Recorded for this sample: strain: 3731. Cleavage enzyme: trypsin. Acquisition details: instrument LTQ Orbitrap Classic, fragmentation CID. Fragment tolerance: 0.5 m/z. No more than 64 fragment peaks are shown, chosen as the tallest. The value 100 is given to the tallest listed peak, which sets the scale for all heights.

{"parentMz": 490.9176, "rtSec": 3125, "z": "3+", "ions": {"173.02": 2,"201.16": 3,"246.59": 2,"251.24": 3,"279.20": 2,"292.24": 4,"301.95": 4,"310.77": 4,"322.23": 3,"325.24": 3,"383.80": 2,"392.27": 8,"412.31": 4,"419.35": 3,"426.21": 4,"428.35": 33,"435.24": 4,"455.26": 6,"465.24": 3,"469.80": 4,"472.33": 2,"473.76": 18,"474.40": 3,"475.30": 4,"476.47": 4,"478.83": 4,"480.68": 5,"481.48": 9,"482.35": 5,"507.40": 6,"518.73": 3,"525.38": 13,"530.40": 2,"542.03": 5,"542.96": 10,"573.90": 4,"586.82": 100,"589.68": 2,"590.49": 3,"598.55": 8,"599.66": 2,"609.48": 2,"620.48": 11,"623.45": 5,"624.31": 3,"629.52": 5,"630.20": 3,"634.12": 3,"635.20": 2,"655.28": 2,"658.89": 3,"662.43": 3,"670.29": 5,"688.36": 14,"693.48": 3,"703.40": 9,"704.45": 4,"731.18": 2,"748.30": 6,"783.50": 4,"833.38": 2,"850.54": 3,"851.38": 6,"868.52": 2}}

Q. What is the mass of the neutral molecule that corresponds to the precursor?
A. 1469.731 Da, found by subtracting 1.00728 from the m/z and multiplying the difference by 3.

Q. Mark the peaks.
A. y2 322.23, b4 325.24, y6^2+ 392.27, b5 412.31, y3 435.24, y7^2+ 473.76, b9-18^2+ 481.48, b6 525.38, y8^2+ 530.40, y9^2+ 573.90, y5 620.48, y11^2+ 658.89, b7 688.36, y6 783.50, b8 851.38

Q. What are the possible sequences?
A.
1. GPVASIYYQGLM[Oxidation]R, 0.99

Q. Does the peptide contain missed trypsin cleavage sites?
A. No missed sites.

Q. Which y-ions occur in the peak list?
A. y2, y3, y5, y6, y7, y8, y9 and y11.

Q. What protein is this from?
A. MotA/TolQ/ExbB proton channel (ERS852557_03215, A0A174V1D3), residues 129 to 141 (other genes whose proteins hold it: 1).

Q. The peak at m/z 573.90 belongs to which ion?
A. The ion at m/z 573.90 is y9^2+, corresponding to the last 9 residues (SIYYQGLMR), charge 2+.